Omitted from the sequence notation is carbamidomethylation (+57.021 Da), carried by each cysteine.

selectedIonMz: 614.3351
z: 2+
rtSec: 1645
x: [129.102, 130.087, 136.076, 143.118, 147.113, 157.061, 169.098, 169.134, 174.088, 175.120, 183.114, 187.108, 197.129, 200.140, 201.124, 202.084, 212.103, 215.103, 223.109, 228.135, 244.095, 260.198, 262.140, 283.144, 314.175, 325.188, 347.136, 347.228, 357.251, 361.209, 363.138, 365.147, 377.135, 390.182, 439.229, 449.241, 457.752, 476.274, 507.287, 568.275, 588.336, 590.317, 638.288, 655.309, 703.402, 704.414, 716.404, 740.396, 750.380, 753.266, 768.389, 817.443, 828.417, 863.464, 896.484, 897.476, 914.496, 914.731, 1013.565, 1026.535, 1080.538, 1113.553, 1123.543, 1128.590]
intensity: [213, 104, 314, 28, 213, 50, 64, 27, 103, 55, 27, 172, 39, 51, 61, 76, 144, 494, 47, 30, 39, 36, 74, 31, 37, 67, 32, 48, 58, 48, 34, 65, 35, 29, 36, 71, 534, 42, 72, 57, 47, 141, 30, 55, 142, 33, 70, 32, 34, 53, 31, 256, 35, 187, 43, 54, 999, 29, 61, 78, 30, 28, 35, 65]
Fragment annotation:
147.113 y1
260.198 y2
347.228 y3
476.274 y4
590.317 y5
703.402 y6
817.443 y7
914.496 y8
457.752 y8(2+)
1013.565 y9
507.287 y9(2+)
1128.590 y10
215.103 b2
314.175 b3
129.102 y1-H2O
130.087 y1-NH3
896.484 y8-H2O
897.476 y8-NH3
449.241 y8-NH3(2+)
187.108 a2
169.134 internal-VP-CO
183.114 internal-SL-H2O
197.129 internal-VP
200.140 internal-NI-CO
201.124 internal-SL
212.103 internal-PN
228.135 internal-NI
244.095 internal-NE
325.188 internal-PNI
439.229 internal-PNIN
568.275 internal-PNINE
655.309 internal-PNINES
Leading candidate: VDVPNINESLK 99%
Elemental formula: C53H90N14O19; Calculated mass: 1226.6507 Da; Error: +4.1 ppm; Share of listed intensity explained: 70%; Bond coverage: 10 of 10; Precursor neutral mass: 1226.656 Da

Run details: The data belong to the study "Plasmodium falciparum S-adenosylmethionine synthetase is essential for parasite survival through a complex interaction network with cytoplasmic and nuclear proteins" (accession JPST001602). The sample was digested using trypsin. Fragmentation was carried out by HCD.